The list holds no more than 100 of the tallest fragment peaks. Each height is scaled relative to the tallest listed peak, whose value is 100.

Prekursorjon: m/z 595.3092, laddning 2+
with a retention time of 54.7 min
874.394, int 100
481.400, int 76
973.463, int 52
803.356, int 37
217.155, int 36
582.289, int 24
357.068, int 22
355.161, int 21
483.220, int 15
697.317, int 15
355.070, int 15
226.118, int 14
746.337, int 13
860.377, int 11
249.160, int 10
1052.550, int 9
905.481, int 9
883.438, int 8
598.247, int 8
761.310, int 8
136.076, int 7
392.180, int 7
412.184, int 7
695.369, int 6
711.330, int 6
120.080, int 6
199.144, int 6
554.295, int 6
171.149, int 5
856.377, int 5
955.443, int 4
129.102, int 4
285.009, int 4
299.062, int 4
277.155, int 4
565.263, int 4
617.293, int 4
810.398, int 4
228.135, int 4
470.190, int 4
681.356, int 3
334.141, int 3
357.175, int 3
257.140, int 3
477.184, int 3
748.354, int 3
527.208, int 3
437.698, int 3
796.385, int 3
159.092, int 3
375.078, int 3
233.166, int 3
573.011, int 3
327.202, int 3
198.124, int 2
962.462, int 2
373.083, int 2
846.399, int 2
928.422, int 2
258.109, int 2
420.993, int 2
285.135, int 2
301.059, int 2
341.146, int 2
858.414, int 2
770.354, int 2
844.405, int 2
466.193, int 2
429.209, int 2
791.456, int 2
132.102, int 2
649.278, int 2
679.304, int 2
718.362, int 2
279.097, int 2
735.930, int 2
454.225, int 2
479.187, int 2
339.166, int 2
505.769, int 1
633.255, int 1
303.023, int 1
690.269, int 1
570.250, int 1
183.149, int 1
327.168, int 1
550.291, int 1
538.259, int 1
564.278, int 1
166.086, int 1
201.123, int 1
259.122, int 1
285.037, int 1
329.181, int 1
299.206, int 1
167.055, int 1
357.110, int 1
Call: IYDPQEGAVVV
Chance of being right: 99%
Runners-up: nothing close
Formula: C54H84N12O18 | Error: +1.0 ppm | Share of listed intensity explained: 52% | Protein match: Testis-expressed protein 10 (TEX10, Q9NXF1) | Neutral mass: 1188.604 Da | Order not fixed by the main ion series: I1-Y2, P4-Q5
Peak identities: immonium Y at 136.076 | y2-H2O at 199.144 | y2 at 217.155 | int. GAV at 228.135 | a2 at 249.160 | int. EGA at 258.109 | b2 at 277.155 | int. GAVV at 327.202 | int. DPQ at 341.146 | int. PQE at 355.161 | int. EGAV at 357.175 | b3 at 392.180 | int. PQEG at 412.184 | int. DPQE at 470.190 | int. PQEGA at 483.220 | int. PQEGAV at 582.289 | b5 at 617.293 | b6 at 746.337 | b7 at 803.356 | a8 at 846.399 | b8-H2O at 856.377 | b8 at 874.394 | b9-H2O at 955.443 | b9 at 973.463

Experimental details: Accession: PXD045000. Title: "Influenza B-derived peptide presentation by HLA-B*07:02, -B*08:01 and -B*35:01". Sampled organism(s): Homo sapiens. Sample details: strain: C1R.B*07:02; material: B-lymphoblastoid cells; genotype: transfected with HLA-B*07:02; treatment: uninfected; extract: HLA class I peptides immunopurified with W6/32 antibody; fraction: pool 6. Was there a digestion step? No, the peptides were measured without protease treatment. Spectra were acquired on Q Exactive.